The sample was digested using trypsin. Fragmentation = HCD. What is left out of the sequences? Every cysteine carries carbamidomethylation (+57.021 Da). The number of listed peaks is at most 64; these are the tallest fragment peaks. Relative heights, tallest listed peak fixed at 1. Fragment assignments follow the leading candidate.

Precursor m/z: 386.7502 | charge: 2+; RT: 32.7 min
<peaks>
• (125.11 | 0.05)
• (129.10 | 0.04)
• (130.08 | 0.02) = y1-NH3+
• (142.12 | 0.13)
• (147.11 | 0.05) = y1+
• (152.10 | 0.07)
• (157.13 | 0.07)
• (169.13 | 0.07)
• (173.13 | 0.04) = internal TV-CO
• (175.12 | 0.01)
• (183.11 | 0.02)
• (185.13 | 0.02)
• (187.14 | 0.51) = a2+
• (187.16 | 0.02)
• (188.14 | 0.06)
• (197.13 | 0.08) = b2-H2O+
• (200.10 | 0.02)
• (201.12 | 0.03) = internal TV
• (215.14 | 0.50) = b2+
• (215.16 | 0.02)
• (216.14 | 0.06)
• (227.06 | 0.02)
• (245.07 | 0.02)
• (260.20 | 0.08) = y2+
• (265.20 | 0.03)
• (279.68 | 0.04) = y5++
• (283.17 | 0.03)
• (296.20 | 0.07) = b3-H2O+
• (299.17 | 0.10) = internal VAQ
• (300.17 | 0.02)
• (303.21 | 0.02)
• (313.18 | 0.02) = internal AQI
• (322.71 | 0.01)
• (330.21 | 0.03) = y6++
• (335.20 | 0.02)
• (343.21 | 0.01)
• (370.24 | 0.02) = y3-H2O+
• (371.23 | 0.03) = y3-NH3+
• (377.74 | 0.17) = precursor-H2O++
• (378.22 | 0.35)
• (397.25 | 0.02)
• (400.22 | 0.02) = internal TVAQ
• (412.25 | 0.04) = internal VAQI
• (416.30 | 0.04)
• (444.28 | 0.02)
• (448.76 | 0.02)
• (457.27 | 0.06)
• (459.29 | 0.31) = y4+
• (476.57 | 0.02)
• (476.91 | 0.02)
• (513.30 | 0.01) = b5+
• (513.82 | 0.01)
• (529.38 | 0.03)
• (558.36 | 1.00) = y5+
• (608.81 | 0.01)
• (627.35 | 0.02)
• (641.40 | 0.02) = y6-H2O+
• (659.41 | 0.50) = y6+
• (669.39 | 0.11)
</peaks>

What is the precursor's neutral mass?
By the relation M = (m/z − 1.00728) × 2, M is 771.486 Da.

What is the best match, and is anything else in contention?
* LTVAQIK - 95%

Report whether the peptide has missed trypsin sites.
No site was missed.

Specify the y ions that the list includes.
y1, y2, y4, y5 and y6.